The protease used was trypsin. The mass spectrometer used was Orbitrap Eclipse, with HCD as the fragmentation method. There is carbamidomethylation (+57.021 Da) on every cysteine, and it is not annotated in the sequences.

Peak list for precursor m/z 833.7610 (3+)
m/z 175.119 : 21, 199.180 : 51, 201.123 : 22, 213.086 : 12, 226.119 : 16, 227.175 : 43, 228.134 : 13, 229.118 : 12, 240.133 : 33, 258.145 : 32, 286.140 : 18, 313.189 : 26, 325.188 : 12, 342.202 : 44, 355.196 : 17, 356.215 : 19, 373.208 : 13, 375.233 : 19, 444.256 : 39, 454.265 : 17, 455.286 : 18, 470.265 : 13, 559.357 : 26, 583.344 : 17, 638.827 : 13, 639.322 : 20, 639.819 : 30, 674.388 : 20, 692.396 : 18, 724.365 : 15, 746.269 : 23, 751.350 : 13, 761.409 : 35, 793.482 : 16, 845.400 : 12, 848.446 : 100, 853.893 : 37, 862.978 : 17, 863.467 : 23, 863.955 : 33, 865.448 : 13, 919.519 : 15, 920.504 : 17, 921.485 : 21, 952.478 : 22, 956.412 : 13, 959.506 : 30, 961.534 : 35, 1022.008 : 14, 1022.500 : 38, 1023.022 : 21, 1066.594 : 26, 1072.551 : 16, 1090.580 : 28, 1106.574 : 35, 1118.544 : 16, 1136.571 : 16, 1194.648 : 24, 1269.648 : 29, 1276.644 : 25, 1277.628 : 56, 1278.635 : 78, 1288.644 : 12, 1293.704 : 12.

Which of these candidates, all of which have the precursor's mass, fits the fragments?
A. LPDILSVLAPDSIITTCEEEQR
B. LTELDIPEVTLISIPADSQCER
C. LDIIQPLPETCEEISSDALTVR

C, sequence LDIIQPLPETCEEISSDALTVR. Series b and y, matched ions: 1 for A, 2 for B and 14 for C.

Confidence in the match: confident, 99%
Fragment annotation:
y1: 175.119
a2: 201.123
b2: 229.118
b3: 342.202
y3: 375.233
b4: 455.286
y5: 559.357
b5: 583.344
y6: 674.388
int. PETCEE: 746.269
y7: 761.409
b7: 793.482
y8: 848.446
y15^2+: 853.893
y9: 961.534
y10-H2O: 1072.551
y10: 1090.580